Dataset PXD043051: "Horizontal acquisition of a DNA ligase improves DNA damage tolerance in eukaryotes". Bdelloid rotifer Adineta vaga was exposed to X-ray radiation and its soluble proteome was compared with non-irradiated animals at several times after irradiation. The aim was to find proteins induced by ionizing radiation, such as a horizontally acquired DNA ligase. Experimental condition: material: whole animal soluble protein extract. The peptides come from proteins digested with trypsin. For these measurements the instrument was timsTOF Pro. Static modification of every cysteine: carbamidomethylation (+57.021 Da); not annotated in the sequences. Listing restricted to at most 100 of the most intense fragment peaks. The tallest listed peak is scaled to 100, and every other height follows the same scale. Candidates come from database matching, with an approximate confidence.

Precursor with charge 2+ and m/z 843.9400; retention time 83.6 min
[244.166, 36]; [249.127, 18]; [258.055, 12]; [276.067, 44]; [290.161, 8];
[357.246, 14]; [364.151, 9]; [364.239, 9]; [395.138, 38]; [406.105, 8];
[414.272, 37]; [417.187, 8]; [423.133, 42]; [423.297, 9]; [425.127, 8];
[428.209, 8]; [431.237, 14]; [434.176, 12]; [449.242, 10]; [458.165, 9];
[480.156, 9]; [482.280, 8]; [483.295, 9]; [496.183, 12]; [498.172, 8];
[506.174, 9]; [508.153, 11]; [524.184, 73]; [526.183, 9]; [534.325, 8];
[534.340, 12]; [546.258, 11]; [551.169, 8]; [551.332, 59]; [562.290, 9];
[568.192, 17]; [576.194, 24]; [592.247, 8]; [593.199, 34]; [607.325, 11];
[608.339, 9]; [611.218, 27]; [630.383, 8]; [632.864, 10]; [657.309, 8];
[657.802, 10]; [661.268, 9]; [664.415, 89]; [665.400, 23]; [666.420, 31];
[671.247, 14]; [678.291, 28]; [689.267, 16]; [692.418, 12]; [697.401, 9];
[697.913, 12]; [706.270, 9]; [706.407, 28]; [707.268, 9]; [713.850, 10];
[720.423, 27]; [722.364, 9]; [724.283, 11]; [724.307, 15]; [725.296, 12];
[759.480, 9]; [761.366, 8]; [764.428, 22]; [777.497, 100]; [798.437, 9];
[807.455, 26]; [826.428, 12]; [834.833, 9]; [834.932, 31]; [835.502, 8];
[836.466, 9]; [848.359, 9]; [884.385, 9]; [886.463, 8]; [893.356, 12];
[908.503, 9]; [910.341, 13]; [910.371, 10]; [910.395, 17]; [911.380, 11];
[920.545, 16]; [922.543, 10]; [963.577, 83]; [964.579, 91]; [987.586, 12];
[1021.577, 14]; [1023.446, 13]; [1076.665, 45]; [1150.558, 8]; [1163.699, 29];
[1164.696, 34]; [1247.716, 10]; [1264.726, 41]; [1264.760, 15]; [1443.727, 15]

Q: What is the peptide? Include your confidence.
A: CDFTSLWIIHGLPK
P(correct): 99%

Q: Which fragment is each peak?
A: y_2 = 244.166; b_2-H2O = 258.055; b_2 = 276.067; y_3 = 357.246; internal DFT = 364.151; a_3 = 395.138; y_4 = 414.272; b_3 = 423.133; internal FTSL = 449.242; a_4 = 496.183; b_4-H2O = 506.174; b_4 = 524.184; y_5 = 551.332; b_5-H2O = 593.199; b_5 = 611.218; y_11^2+ = 632.864; y_6 = 664.415; y_12-H2O^2+ = 697.401; y_12^2+ = 706.407; b_12^2+ = 722.364; b_6 = 724.307; y_7 = 777.497; p-H2O^2+ = 834.932; b_7 = 910.371; b_7 13C = 911.380; y_8 = 963.577; y_8 13C = 964.579; b_8 = 1023.446; y_9 = 1076.665; y_10 = 1163.699; y_10 13C = 1164.696; y_11-NH3 = 1247.716; y_11 = 1264.726; b_12 = 1443.727